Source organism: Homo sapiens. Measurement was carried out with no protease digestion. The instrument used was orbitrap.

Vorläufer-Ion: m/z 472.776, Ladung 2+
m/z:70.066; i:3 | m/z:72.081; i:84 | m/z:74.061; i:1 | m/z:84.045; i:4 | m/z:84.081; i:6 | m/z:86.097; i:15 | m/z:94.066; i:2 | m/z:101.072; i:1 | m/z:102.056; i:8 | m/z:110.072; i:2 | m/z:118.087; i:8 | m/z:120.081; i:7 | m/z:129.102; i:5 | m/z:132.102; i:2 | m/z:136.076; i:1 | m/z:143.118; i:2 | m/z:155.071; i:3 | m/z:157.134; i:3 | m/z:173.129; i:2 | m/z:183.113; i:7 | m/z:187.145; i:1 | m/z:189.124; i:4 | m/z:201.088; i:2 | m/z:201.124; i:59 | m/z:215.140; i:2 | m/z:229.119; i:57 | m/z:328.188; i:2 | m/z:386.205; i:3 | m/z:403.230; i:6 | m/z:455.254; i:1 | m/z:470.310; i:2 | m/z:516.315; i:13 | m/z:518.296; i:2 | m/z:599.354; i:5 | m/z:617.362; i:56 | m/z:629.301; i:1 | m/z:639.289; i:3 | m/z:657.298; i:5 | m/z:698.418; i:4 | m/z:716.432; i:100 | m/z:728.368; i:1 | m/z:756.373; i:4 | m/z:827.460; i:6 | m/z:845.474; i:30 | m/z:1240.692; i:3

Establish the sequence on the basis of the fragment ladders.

The neutral mass of the precursor (m/z 472.776, 2+) is 943.537 Da.

y-ion ladder, read starting at the C-terminus, from H2O plus a proton (19.018):
y1 118.087: +99.069 = V
y3 403.230: +285.143 = a gap, perhaps E + R, or V + W
y4 516.315: +113.085 = L/I
y5 617.362: +101.047 = T
y6 716.432: +99.070 = V
y7 845.474: +129.042 = E
From the last y ion to the intact peptide (MH+): 99.07 = V

Reading from the N-terminal end, the b series starts at a proton (1.007):
b2 229.119: +228.112 = a gap, perhaps D + L/I, or E + V, or M + P
b3 328.188: +99.069 = V
b? 698.418: +370.230 = a stretch that the mass alone does not identify
b? 827.460: +129.042 = E
Gap from the last b ion to MH+ - H2O: 99.07 = V

Between the cleavages of b 698.418 and y 403.230, by the precursor mass: 156.10 = R

Answer: the peptide is VEVTLREV, with calculated mass 943.534 Da. The ladders do not distinguish L from I.

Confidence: 0.99
Assignments:
  716.43 y_6
  72.08 immonium V
  201.12 a_2
  229.12 b_2
  617.36 y_5
  845.47 y_7
  86.10 immonium L/I
  516.32 y_4
  102.06 immonium E
  118.09 y_1
  827.46 b_7
  403.23 y_3
  599.35 y_5-H2O
  698.42 b_6
  84.05 immonium E-H2O
  386.21 y_3-NH3
  215.14 int(TL)
  328.19 b_3
  470.31 int(VTLR)
  74.06 immonium T
  187.15 int(TL-CO)